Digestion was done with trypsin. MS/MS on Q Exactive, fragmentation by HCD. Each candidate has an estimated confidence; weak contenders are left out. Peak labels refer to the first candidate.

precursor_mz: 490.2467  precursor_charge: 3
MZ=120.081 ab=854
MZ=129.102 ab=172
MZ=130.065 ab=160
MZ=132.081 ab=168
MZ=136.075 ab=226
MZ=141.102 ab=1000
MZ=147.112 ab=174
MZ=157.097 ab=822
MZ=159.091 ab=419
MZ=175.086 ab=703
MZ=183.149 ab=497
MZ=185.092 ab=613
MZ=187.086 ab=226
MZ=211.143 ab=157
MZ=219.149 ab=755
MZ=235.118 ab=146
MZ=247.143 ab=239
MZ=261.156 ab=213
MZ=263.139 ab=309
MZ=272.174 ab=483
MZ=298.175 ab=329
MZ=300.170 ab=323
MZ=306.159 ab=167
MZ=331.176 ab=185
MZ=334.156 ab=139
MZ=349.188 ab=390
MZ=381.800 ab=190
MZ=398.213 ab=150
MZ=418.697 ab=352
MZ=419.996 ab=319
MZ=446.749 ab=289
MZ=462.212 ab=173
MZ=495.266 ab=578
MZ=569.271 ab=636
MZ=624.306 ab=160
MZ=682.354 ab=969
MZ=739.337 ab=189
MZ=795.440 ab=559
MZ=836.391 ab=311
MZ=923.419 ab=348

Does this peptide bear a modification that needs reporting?
No, nothing to report.

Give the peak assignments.
147.112: y1 +K, 261.156: y2 +N, 398.213: y3 +H, 495.266: y4 +P, 624.306: y5 +E, 739.337: y6 +D, 836.391: y7 +P, 418.697: y7^2+, 923.419: y8 +S, 462.212: y8^2+, 300.170: b2 +IW, 129.102: y1-H2O, 272.174: a2, 120.081: imm(F), 159.091: imm(W)

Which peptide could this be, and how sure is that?
IWFVSPDEPHNK
Match probability: 99%

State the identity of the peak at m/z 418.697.
The signal at m/z 418.697 is annotated y7^2+: the last 7 residues (PDEPHNK), charge 2+.